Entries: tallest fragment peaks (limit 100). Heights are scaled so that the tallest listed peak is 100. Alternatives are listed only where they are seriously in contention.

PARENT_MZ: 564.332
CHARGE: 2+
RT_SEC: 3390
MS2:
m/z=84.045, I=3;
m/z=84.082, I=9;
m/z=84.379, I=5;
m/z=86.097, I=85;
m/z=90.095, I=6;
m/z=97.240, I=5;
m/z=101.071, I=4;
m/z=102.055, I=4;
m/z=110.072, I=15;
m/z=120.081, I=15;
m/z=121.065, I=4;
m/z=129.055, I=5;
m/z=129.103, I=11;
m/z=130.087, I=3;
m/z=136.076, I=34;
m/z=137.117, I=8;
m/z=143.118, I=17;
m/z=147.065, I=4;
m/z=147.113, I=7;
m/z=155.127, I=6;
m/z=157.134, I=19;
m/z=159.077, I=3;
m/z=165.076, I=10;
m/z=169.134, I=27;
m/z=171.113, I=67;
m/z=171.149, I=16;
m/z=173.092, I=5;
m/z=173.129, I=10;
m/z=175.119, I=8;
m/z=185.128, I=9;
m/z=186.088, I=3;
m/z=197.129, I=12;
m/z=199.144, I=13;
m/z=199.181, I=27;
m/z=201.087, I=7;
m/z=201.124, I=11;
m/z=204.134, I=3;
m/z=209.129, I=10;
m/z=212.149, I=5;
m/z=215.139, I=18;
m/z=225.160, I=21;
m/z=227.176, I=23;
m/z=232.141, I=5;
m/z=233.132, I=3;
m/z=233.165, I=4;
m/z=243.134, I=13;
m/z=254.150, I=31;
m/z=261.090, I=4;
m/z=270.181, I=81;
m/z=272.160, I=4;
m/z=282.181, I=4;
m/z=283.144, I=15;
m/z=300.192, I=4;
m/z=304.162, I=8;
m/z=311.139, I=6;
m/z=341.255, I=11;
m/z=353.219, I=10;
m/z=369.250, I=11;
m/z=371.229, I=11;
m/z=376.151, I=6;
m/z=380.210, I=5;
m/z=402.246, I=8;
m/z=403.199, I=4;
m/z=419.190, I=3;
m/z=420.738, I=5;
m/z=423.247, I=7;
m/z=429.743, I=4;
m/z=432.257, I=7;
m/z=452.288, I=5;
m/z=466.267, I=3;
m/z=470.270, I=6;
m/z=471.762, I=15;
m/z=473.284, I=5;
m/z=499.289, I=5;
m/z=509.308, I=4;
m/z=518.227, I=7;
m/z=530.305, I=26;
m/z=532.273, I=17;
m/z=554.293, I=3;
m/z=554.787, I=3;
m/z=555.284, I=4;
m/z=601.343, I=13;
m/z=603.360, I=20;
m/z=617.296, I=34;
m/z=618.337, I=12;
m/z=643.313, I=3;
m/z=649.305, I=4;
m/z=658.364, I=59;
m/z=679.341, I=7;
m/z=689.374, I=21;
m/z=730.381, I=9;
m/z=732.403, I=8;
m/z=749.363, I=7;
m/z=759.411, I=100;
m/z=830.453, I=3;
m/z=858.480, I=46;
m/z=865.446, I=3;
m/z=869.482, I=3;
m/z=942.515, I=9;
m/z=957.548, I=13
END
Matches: {"VAVVTGAGAGLGR": 0.99}
Molecular formula: C48H86N16O15; Matched intensity: 50%; Bonds covered: 10 of 12; Species: Drosophila melanogaster
Fragment assignments:
- 86.097: imm L/I
- 143.118: a2+
- 159.077: int(TG)
- 171.113: b2+
- 171.149: int(VV-CO)
- 173.129: int(VT-CO)
- 175.119: y1+
- 186.088: int(GAG)
- 199.144: int(VV)
- 201.124: int(VT)
- 232.141: y2+
- 270.181: b3+
- 282.181: int(VVT-H2O)
- 300.192: int(VVT)
- 341.255: a4+
- 369.250: b4+
- 371.229: int(AVVT)
- 380.210: y9++
- 402.246: y4+
- 420.738: y10-H2O++
- 429.743: y10++
- 452.288: b5-H2O+
- 470.270: y11-H2O++
- 473.284: y5+
- 509.308: b6-H2O+
- 530.305: y6+
- 601.343: y7+
- 658.364: y8+
- 759.411: y9+
- 858.480: y10+
- 957.548: y11+

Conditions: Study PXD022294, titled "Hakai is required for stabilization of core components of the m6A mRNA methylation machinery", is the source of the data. The sample material stems from Drosophila melanogaster. Sample details: strain: S2R+; material: cells; silac mix: Hakai knockdown (heavy) vs lacZ control knockdown (light), forward. Protease for the digest: trypsin. Spectra were recorded on Q Exactive Plus using HCD fragmentation.